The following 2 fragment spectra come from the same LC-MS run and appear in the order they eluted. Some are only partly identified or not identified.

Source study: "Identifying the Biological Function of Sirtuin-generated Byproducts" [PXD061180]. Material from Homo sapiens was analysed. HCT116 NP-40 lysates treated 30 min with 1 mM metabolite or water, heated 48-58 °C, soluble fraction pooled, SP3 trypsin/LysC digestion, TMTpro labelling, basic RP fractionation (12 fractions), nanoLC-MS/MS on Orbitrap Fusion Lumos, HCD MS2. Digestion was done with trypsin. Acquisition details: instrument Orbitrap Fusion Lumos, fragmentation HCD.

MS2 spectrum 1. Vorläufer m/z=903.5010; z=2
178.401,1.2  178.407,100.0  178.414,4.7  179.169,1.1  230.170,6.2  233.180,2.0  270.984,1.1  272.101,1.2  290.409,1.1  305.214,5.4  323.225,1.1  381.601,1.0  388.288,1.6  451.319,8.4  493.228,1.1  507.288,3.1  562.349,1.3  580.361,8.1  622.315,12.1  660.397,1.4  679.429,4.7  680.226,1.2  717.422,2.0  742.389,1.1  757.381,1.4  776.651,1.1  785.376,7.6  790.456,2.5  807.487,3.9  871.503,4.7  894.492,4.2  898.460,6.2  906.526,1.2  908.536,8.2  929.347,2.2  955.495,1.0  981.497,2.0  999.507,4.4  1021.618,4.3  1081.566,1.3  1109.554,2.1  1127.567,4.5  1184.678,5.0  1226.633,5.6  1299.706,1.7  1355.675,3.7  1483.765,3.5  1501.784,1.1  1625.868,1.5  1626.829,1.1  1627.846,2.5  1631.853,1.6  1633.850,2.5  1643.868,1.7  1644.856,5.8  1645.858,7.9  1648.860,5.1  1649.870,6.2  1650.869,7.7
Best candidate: [+304.2071]-W[+15.9949]DYLTQVEK[+304.2071] (confidence 90%)
Peak annotations:
178.401,1.2[unassigned]  178.407,100.0[unassigned]  178.414,4.7[unassigned]  179.169,1.1[unassigned]  230.170,6.2[unassigned]  233.180,2.0[unassigned]  270.984,1.1[unassigned]  272.101,1.2[unassigned]  290.409,1.1[unassigned]  305.214,5.4[tag ion]  323.225,1.1[unassigned]  381.601,1.0[unassigned]  388.288,1.6[unassigned]  451.319,8.4[y1]  493.228,1.1[DYLT internal]  507.288,3.1[b1]  562.349,1.3[y2-H2O]  580.361,8.1[y2]  622.315,12.1[b2]  660.397,1.4[unassigned]  679.429,4.7[y3]  680.226,1.2[unassigned]  717.422,2.0[unassigned]  742.389,1.1[unassigned]  757.381,1.4[a3]  776.651,1.1[unassigned]  785.376,7.6[b3]  790.456,2.5[y4-NH3]  807.487,3.9[y4]  871.503,4.7[unassigned]  894.492,4.2[prec-H2O++]  898.460,6.2[b4]  906.526,1.2[unassigned]  908.536,8.2[y5]  929.347,2.2[unassigned]  955.495,1.0[unassigned]  981.497,2.0[b5-H2O]  999.507,4.4[b5]  1021.618,4.3[y6]  1081.566,1.3[unassigned]  1109.554,2.1[b6-H2O]  1127.567,4.5[b6]  1184.678,5.0[y7]  1226.633,5.6[b7]  1299.706,1.7[y8]  1355.675,3.7[b8]  1483.765,3.5[unassigned]  1501.784,1.1[unassigned]  1625.868,1.5[unassigned]  1626.829,1.1[unassigned]  1627.846,2.5[unassigned]  1631.853,1.6[unassigned]  1633.850,2.5[unassigned]  1643.868,1.7[unassigned]  1644.856,5.8[unassigned]  1645.858,7.9[unassigned]  1648.860,5.1[unassigned]  1649.870,6.2[unassigned]  1650.869,7.7[unassigned]

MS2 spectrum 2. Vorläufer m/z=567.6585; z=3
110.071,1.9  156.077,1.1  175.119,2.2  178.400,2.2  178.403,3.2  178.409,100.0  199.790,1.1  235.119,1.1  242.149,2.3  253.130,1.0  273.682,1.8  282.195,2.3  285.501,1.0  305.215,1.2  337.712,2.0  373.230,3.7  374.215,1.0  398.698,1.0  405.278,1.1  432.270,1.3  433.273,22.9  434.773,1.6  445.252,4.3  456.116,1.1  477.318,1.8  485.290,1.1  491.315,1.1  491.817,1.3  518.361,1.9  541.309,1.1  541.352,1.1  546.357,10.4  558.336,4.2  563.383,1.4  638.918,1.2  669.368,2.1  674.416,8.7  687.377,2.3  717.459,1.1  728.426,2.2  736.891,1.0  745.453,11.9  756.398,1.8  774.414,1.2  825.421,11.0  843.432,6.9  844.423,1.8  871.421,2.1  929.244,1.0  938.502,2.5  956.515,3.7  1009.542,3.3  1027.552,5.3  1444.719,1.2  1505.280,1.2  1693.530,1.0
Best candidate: [+304.2071]-QLQALS[-18.0106]SELAQAR (confidence 70%) / [+304.2071]-QLQALSS[-18.0106]ELAQAR (confidence 15%)
Peak annotations, assuming the first:
110.071,1.9[unassigned]  156.077,1.1[unassigned]  175.119,2.2[y1]  178.400,2.2[unassigned]  178.403,3.2[unassigned]  178.409,100.0[unassigned]  199.790,1.1[unassigned]  235.119,1.1[unassigned]  242.149,2.3[LQ internal]  253.130,1.0[unassigned]  273.682,1.8[unassigned]  282.195,2.3[unassigned]  285.501,1.0[unassigned]  305.215,1.2[tag ion]  337.712,2.0[unassigned]  373.230,3.7[unassigned]  374.215,1.0[y3]  398.698,1.0[unassigned]  405.278,1.1[a1]  432.270,1.3[unassigned]  433.273,22.9[b1]  434.773,1.6[unassigned]  445.252,4.3[y4]  456.116,1.1[unassigned]  477.318,1.8[unassigned]  485.290,1.1[unassigned]  491.315,1.1[unassigned]  491.817,1.3[unassigned]  518.361,1.9[a2]  541.309,1.1[y5-NH3]  541.352,1.1[unassigned]  546.357,10.4[b2]  558.336,4.2[y5]  563.383,1.4[unassigned]  638.918,1.2[unassigned]  669.368,2.1[y6-H2O]  674.416,8.7[b3]  687.377,2.3[y6]  717.459,1.1[a4]  728.426,2.2[b4-NH3]  736.891,1.0[unassigned]  745.453,11.9[b4]  756.398,1.8[y7-H2O]  774.414,1.2[y7]  825.421,11.0[y8-H2O]  843.432,6.9[y8]  844.423,1.8[unassigned]  871.421,2.1[unassigned]  929.244,1.0[unassigned]  938.502,2.5[y9-H2O]  956.515,3.7[y9]  1009.542,3.3[y10-H2O]  1027.552,5.3[y10]  1444.719,1.2[unassigned]  1505.280,1.2[unassigned]  1693.530,1.0[unassigned]